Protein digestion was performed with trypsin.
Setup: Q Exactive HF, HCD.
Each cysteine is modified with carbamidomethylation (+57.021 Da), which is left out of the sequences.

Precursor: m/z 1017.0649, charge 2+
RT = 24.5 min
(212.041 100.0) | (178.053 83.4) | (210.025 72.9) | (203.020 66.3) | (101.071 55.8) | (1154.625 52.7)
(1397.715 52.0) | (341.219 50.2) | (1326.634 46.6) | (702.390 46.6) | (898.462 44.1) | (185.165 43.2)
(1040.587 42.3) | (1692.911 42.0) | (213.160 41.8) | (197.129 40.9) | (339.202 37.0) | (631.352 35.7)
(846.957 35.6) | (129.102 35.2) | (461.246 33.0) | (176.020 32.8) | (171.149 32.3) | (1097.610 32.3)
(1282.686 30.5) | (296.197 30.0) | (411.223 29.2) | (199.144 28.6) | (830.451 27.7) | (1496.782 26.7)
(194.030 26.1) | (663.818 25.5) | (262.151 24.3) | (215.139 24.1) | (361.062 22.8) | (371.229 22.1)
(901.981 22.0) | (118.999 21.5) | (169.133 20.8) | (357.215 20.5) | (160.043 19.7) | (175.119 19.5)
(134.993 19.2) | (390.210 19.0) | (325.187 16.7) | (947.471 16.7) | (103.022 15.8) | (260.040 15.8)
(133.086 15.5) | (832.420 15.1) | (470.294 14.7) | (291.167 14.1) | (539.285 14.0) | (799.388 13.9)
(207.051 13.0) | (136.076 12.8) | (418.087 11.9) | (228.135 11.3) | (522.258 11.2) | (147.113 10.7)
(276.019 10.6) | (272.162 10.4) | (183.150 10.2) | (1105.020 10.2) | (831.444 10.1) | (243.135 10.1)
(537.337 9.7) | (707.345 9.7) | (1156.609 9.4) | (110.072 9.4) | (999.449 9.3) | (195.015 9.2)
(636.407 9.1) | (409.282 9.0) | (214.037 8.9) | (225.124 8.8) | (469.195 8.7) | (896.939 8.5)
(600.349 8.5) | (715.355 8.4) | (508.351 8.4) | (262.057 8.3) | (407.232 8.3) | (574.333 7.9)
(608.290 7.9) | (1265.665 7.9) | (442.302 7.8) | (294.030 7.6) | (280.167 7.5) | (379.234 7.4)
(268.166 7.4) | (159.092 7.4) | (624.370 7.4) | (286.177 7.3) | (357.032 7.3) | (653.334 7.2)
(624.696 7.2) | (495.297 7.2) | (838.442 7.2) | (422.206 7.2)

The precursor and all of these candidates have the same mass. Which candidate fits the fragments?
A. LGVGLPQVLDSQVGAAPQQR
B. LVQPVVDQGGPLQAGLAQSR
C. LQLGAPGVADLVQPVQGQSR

Answer: B
Matched b and y ions stand at 3 for A, 20 for B and 3 for C.

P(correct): 0.99
Peak identities:
- y_1, 175.119
- y_2, 262.151
- y_3, 390.210
- y_4, 461.246
- y_5, 574.333
- y_6, 631.352
- y_7, 702.390
- y_8, 830.451
- y_10, 1040.587
- y_11, 1097.610
- y_12, 1154.625
- y_13, 1282.686
- y_14, 1397.715
- y_15, 1496.782
- y_17, 1692.911
- y_17++, 846.957
- b_2, 213.160
- b_3, 341.219
- b_5, 537.337
- b_6, 636.407
- y_13-NH3, 1265.665
- y_17-NH3++, 838.442
- y_18-H2O++, 901.981
- a_2, 185.165
- int GPL, 268.166
- int PVV, 296.197
- int VQP, 325.187
- int PLQ, 339.202
- int PVVD, 411.223
- int PVVDQ, 539.285
- immonium Q, 101.071